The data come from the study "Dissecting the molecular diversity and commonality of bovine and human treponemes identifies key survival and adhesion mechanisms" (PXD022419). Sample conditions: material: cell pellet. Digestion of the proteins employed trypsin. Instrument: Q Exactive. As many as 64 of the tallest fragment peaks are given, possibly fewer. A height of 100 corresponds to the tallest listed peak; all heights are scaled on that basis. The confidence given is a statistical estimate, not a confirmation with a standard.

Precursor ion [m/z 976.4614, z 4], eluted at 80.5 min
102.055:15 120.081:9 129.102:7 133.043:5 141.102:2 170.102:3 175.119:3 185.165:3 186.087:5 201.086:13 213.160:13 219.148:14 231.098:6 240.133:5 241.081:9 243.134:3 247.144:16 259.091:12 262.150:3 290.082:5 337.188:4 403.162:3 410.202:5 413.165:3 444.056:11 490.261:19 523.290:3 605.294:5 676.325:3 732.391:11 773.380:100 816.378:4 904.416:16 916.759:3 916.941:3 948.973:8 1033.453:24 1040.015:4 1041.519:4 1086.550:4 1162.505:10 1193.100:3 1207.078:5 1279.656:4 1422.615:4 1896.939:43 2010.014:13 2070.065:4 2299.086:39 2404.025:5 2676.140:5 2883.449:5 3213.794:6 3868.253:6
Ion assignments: {"175.12": "y1 +R", "262.15": "y2 +S", "490.26": "y4 +EV", "605.29": "y5 +D", "676.33": "y6 +A", "773.38": "y7 +P", "904.42": "y8 +M", "1033.45": "y9 +E", "1162.51": "y10 +E", "247.14": "b2 +FV", "732.39": "b6", "1896.94": "b17", "948.97": "b17 2+", "2010.01": "b18 +L", "2299.09": "b20 +C[+57.0215]E", "219.15": "a2", "185.17": "int(VL-CO)", "186.09": "int(NA)", "201.09": "int(AE)", "213.16": "int(VL)", "231.10": "int(EE-CO)", "241.08": "int(EE-H2O)", "243.13": "int(LE)", "259.09": "int(EE)", "290.08": "int(C[+57.0215]E)", "403.16": "int(ELC[+57.0215])", "413.17": "int(PADE)", "102.06": "immonium E", "120.08": "immonium F", "133.04": "immonium C(cam)"}
Plausible peptides:
* FVLEKDPNAELHGFIGELC[+57.0215]EIAEEEEMPADEVSR - probable
Mass error: +3.5 ppm
Explained intensity: 80%